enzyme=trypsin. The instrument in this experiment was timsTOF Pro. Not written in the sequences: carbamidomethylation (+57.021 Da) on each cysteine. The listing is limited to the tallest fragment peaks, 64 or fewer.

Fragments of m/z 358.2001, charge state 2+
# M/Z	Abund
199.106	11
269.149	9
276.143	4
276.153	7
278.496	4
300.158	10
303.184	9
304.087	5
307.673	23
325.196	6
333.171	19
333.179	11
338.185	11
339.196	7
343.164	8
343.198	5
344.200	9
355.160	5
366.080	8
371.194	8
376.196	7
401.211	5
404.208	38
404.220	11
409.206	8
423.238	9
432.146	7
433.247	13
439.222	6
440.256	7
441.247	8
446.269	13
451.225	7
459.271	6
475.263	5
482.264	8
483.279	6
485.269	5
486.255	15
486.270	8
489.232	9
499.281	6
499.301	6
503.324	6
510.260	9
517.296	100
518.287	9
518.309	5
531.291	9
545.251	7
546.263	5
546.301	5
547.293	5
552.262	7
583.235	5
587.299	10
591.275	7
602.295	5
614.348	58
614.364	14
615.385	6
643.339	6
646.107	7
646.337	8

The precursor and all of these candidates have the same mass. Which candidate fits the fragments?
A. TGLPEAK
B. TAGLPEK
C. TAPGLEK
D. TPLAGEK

D; TPLAGEK.

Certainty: 98%
Identified fragments: 276.153 (y2+), 333.179 (y3+), 404.208 (y4+), 517.296 (y5+), 614.348 (y6+), 307.673 (y6++), 199.106 (b2+), 440.256 (b5+), 499.281 (y5-H2O+)